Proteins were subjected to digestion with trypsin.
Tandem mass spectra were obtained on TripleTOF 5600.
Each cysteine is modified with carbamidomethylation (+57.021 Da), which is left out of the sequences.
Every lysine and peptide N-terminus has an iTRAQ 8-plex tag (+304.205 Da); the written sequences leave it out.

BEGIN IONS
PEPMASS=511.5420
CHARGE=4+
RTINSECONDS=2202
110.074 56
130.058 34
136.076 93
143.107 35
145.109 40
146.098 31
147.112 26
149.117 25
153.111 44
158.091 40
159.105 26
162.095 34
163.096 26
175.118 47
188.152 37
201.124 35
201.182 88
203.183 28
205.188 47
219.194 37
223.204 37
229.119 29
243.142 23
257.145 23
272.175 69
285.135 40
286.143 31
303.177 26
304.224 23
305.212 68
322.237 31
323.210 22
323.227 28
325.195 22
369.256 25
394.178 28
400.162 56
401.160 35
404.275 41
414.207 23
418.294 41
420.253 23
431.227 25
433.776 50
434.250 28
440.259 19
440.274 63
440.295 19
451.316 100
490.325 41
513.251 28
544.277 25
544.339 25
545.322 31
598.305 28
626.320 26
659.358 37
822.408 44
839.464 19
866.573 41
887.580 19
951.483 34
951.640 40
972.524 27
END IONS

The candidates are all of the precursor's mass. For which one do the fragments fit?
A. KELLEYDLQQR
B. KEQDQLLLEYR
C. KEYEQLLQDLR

It's A: KELLEYDLQQR. Match counts for b and y ions: 8 for A, 4 for B and 4 for C.

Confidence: 0.99
Annotation: 175.118 y(1), 303.177 y(2), 659.358 y(5), 822.408 y(6), 369.256 b(1)^2+, 866.573 b(2), 433.776 b(2)^2+, 490.325 b(3)^2+, 158.091 y(1)-17, 414.207 y(3)-17, 951.640 a(3), 136.076 Y immonium, 305.212 whole tag